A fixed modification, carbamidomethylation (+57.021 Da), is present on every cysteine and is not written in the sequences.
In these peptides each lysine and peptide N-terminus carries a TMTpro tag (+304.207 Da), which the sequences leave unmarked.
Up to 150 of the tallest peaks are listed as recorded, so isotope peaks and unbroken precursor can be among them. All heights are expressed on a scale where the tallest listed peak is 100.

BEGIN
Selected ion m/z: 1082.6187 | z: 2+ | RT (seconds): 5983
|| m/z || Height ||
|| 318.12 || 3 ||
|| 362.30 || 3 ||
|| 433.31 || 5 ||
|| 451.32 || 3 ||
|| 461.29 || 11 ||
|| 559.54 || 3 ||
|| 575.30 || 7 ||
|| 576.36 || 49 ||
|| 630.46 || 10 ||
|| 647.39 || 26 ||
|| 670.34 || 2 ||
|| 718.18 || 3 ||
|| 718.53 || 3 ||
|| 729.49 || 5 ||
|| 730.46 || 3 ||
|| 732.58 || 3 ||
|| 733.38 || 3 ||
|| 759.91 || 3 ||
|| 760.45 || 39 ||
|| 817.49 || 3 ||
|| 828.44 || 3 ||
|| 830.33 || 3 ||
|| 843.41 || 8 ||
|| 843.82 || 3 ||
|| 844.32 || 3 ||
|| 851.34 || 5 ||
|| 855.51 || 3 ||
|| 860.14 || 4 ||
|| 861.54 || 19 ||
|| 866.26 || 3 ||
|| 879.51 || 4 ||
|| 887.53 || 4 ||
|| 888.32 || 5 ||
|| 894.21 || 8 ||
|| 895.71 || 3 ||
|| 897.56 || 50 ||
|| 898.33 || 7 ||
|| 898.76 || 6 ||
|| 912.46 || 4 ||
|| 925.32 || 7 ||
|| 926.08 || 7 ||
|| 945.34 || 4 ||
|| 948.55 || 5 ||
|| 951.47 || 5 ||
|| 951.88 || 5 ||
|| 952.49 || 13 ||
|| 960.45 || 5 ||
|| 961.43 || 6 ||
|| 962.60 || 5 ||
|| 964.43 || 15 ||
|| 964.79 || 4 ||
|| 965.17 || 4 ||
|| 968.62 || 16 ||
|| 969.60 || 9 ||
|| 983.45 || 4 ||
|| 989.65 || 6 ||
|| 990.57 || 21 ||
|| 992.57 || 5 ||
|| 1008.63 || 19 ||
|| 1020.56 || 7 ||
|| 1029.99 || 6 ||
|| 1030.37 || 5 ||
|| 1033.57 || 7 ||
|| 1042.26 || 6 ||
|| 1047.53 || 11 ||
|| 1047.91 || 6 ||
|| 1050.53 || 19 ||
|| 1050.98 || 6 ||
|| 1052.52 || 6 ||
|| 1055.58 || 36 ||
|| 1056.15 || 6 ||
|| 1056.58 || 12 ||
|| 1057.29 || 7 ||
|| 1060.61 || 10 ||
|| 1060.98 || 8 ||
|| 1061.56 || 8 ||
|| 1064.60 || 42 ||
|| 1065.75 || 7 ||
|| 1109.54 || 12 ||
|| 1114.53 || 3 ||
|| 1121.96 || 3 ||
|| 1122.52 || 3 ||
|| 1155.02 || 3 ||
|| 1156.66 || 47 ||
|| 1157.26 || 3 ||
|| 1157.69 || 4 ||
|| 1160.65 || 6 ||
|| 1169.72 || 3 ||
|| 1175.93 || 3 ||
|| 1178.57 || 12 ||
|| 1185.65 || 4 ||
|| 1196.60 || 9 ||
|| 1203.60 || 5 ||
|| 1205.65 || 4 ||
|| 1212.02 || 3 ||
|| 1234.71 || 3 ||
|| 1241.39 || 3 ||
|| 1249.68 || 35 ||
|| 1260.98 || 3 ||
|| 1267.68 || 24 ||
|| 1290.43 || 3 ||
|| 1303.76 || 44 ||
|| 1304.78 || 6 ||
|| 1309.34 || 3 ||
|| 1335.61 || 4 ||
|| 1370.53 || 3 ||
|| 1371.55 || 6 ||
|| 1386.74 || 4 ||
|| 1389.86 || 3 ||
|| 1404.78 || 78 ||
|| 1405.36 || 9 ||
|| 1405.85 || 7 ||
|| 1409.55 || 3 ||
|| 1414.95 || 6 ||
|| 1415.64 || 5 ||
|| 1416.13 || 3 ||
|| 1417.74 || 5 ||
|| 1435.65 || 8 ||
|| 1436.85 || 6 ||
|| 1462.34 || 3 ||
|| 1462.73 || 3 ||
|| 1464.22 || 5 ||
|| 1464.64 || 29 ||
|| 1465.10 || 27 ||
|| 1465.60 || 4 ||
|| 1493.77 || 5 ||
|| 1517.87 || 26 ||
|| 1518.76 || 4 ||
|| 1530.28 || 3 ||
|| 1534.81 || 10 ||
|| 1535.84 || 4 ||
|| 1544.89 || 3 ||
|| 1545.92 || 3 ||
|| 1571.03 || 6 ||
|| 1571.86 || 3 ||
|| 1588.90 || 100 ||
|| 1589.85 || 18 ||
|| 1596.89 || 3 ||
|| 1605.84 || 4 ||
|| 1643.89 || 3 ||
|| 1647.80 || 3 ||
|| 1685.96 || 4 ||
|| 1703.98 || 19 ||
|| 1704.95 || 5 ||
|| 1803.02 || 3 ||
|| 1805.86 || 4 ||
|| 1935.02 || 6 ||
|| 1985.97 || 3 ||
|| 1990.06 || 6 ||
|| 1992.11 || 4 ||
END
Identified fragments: 630.46 is y6; 729.49 is y7 +V; 897.56 is y9 +PA; 968.62 is y10 +A; 1055.58 is y11 +S; 1156.66 is y12 +T; 1303.76 is y13 +F; 1404.78 is y14 +T; 1517.87 is y15 +L; 1588.90 is y16 +A; 1703.98 is y17 +D; 1803.02 is y18 +V; 362.30 is b1 +G; 461.29 is b2 +V; 576.36 is b3 +D; 647.39 is b4 +A; 760.45 is b5 +L; 861.54 is b6 +T; 1008.63 is b7 +F; 1109.54 is b8 +T; 1196.60 is b9 +S; 1267.68 is b10 +A; 1534.81 is b13 +PAV; 1605.84 is b14 +A; 1990.06 is b18; 879.51 is y9-H2O; 1386.74 is y14-H2O; 1685.96 is y17-H2O; 990.57 is b7-H2O; 1178.57 is b9-H2O; 1249.68 is b10-H2O; 1417.74 is b12-H2O; 433.31 is a2; 730.46 is y7 isotope; 969.60 is y10 isotope; 1304.78 is y13 isotope; 1518.76 is y15 isotope; 1535.84 is b13 isotope; 1589.85 is y16 isotope; 1704.95 is y17 isotope
Sequence: GVDALTFTSAPAVASLLAR (high, 99%)
PTMs: only the fixed ones; Molecular formula: C91[13C]7H163N23[15N]2O29; Calculated mass: 2163.2224 Da; Error: +0.2 ppm; Intensity explained: 56%; Taxon: Streptomyces formicae; Residues the ladder does not order: P11-A12, S15-A18

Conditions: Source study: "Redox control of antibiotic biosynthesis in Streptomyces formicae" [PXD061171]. Material from Streptomyces formicae was analysed. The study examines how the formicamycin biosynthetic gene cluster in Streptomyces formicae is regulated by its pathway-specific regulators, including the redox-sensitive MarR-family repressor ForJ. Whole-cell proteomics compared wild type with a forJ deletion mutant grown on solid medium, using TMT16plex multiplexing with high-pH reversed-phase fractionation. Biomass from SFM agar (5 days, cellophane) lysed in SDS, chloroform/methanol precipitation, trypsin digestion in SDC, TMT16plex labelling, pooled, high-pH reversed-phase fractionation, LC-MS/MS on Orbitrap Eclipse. Experimental condition: material: whole-cell biomass; medium: SFM agar; time: 5 days growth. The peptides result from digestion with trypsin. Note that the data were acquired on Orbitrap Eclipse with CID fragmentation. MS2 resolution: low (0.5 m/z tolerance).